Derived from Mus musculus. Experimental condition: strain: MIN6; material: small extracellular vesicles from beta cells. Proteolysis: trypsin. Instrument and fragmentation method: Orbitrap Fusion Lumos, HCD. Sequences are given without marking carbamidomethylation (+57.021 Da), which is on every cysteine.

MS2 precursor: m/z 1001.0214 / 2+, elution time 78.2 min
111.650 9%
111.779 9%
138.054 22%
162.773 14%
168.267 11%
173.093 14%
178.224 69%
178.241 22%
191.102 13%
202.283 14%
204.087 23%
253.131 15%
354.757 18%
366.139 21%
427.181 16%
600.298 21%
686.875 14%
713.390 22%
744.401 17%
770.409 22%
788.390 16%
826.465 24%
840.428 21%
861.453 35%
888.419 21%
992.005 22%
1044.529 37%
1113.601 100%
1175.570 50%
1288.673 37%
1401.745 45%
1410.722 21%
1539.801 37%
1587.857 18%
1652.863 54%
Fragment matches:
191.102 y2 +AT
888.419 y9
1044.529 y10 +R
1175.570 y11 +M
1288.673 y12 +L
1401.745 y13 +L
1587.857 y15 +SV
600.298 b6
713.390 b7 +L
826.465 b8 +L
1113.601 b10 +MR
1410.722 b13 +PEA
1539.801 b14 +E
770.409 b14 2+
1652.863 b15 +L
173.093 y2-H2O
861.453 b16-H2O 2+
992.005 prec-H2O 2+
427.181 internal PEAE
Peptide matches: {"AVDQSVLLMRPEAELSAAT": "confident"}
Modifications: none; Chemical formula: C85H145N23O30S; Theoretical neutral mass: 2000.0248 Da; Share of listed intensity explained: 66%; Backbone bonds with an ion: 10 of 18; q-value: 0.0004; Protein: Alpha-2-macroglobulin (A2M, Q7SIH1); Organism: Bos taurus; Residues the ladder does not order: A1-Q4, S5-V6, P11-A13, S16-A17, A18-T19